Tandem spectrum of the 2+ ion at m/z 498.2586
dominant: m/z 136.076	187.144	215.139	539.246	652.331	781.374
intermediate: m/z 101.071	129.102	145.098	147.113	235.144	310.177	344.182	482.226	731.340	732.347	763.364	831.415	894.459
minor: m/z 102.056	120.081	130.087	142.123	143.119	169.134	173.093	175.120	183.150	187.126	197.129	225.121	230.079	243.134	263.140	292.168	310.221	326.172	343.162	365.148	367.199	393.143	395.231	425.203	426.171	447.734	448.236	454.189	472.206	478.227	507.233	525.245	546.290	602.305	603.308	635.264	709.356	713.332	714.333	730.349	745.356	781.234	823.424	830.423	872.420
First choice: TLELGGDYK (0.99)
PTMs: none
Mass error: +5.5 ppm
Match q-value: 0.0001
Source protein: Ornithine cyclodeaminase (MMP1218, Q6LXX7)
Residues: 25-33
Organism: Methanococcus maripaludis
Neutral mass: 994.503 Da
Order not shown by the fragments: none
Ion assignments:
| m/z | ion |
|---|---|
| 147.113 | y1 |
| 310.177 | y2 |
| 425.203 | y3 |
| 482.226 | y4 |
| 539.246 | y5 |
| 652.331 | y6 |
| 781.374 | y7 |
| 894.459 | y8 |
| 447.734 | y8^2+ |
| 215.139 | b2 |
| 344.182 | b3 |
| 129.102 | y1-H2O |
| 130.087 | y1-NH3 |
| 292.168 | y2-H2O |
| 763.364 | y7-H2O |
| 197.129 | b2-H2O |
| 326.172 | b3-H2O |
| 187.144 | a2 |
| 230.079 | int. GGD |
| 243.134 | int. LE |
| 343.162 | int. LGGD |
| 393.143 | int. GGDY |
| 102.056 | E immonium |
| 136.076 | Y immonium |
Likely also present: SHNSVPYYELER, charge 3, m/z 498.57; its peaks: y1 175.120, b4 426.171, b5 525.245, y4 546.290, y5 709.356, y6 872.420

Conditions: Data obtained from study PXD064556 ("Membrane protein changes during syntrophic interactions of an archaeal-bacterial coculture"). Species listed for the study: Nitratidesulfovibrio vulgaris str. Hildenborough and Methanococcus maripaludis S2. Recorded for this sample: treatment: monoculture; material: whole cells; medium: CCMA medium, anaerobic, 37 °C; time: stationary phase. The digest was prepared with trypsin. Spectra were acquired by HCD fragmentation; the instrument was Orbitrap Exploris 480.